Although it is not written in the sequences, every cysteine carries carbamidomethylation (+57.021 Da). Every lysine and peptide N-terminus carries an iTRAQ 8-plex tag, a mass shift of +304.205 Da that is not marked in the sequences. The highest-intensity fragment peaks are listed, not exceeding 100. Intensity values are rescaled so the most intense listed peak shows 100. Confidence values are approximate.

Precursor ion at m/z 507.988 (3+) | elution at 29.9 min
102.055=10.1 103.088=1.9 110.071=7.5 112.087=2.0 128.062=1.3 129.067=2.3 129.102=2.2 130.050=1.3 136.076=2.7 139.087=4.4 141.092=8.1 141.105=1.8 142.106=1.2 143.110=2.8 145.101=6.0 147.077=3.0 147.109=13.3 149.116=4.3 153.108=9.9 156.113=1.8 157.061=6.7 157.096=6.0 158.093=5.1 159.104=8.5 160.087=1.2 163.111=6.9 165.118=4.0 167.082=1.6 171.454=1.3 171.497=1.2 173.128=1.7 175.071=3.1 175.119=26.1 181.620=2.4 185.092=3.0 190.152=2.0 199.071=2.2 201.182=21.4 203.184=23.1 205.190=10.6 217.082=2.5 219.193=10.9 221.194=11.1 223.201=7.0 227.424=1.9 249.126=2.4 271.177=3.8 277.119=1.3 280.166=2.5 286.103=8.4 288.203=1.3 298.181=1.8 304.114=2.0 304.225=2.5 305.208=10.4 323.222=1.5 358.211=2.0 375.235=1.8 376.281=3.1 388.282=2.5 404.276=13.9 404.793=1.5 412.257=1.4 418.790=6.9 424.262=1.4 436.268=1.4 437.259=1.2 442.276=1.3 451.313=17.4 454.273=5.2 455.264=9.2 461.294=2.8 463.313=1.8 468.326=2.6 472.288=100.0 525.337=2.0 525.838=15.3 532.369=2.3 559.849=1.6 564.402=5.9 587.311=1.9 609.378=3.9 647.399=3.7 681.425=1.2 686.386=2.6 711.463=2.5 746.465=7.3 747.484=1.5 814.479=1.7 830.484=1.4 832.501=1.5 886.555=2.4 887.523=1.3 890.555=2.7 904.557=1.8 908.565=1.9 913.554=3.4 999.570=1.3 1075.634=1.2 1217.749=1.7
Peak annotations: 175.119 (y1), 288.203 (y2), 375.235 (y3), 472.288 (y4), 587.311 (y5), 686.386 (y6), 559.849 (y7^2), 404.276 (b1), 418.790 (b2^2), 468.326 (b3^2), 525.838 (b4^2), 158.093 (y1-17), 271.177 (y2-17), 358.211 (y3-17), 454.273 (y4-18), 455.264 (y4-17), 1217.749 (b6-17), 609.378 (b6-17^2), 376.281 (a1), 647.399 (internal KVD), 112.087 (imm R-17)
Potential peptides: {"VKVDPSLR": "99%"}
Modifications: only the fixed ones | Calculated monoisotopic mass: 1520.9500 Da | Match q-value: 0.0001 | Precursor neutral mass: 1520.942 Da | Residues whose order the peaks leave open: none

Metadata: The biological source of the sample is Capra hircus. Experimental condition: strain: Anhui white goat; material: ovary; itraq mix: prepubertal and pubertal ovaries. Cleavage enzyme: trypsin. Spectrometer: Q Exactive HF.